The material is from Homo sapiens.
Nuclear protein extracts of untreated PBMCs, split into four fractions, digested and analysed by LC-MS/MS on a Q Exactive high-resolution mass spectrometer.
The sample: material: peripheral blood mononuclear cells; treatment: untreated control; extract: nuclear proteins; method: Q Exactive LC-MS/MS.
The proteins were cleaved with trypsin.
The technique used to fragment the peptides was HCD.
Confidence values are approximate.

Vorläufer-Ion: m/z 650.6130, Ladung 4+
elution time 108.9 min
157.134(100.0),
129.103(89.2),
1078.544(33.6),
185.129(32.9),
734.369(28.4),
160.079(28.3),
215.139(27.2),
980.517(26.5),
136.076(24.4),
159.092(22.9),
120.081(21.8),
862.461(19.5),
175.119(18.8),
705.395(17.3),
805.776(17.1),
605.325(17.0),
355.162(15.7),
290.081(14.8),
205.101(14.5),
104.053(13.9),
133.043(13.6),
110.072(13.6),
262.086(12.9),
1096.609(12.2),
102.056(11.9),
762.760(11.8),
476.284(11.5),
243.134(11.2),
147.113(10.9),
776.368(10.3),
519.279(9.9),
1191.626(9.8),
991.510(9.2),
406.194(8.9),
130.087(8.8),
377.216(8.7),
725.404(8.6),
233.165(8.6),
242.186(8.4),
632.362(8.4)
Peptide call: ALELENDRLLLKISEKEEVTTR (very high, 99%)
PTMs: none
Monoisotopic mass: 2598.4228 Da
Error: +0.0 ppm
Share of listed intensity explained: 48%
Cleavages seen: 11 of 21
From protein: Lamin-B2 (LMNB2, Q03252)
Location: 66-87
Neutral mass: 2598.423 Da
Order taken from the database: A1-L2, L4-K12
Fragment annotation:
| m/z | ion |
|---|---|
| 102.056 | immonium E |
| 157.134 | a(2) |
| 175.119 | y(1) |
| 185.129 | b(2) |
| 215.139 | internal-LE-CO |
| 242.186 | internal-LK |
| 243.134 | internal-LE |
| 377.216 | y(3) |
| 476.284 | y(4) |
| 605.325 | y(5) |
| 734.369 | y(6) |
| 762.760 | y(19)^3+ |
| 805.776 | y(20)^3+ |
| 862.461 | y(7) |
| 991.510 | y(8) |
| 1078.544 | y(9) |
| 1191.626 | y(10) |